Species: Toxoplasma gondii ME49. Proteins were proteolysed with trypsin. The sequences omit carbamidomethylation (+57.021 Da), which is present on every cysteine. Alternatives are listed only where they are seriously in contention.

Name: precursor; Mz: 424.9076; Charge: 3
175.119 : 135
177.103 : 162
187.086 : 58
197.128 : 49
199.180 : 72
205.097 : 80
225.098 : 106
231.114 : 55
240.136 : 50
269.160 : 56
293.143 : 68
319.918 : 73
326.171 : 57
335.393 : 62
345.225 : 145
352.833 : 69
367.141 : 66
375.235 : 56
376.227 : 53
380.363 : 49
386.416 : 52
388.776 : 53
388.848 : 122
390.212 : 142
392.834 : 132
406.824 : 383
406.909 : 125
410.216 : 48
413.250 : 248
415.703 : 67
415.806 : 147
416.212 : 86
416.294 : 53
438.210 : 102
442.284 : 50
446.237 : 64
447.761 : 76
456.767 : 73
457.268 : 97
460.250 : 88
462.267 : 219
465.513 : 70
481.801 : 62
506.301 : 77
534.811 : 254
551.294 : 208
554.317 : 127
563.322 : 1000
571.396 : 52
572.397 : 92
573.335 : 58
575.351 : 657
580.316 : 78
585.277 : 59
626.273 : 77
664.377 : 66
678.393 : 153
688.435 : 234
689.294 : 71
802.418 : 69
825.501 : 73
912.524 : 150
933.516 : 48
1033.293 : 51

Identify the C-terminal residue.
R = arginine.

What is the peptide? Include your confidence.
FGGVSHILSSLR
Conf.: 0.99
Competing matches: none close

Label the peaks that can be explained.
175.12 is y1; 177.10 is a2; 187.09 is b2-18; 205.10 is b2; 225.10 is internal-SH; 293.14 is b6(2+); 375.24 is y3; 413.25 is y7(2+); 447.76 is y8-18(2+); 456.77 is y8(2+); 462.27 is y4; 506.30 is y9(2+); 534.81 is y10(2+); 554.32 is y11-18(2+); 563.32 is y11(2+); 575.35 is y5; 585.28 is b6; 688.44 is y6; 825.50 is y7; 912.52 is y8

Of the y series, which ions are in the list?
y1, y3, y4, y5, y6, y7, y8, y9, y10 and y11.

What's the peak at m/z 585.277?
m/z 585.277 is assigned as b6, that is, the first 6 residues (FGGVSH), charge 1+.

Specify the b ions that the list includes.
b2 and b6.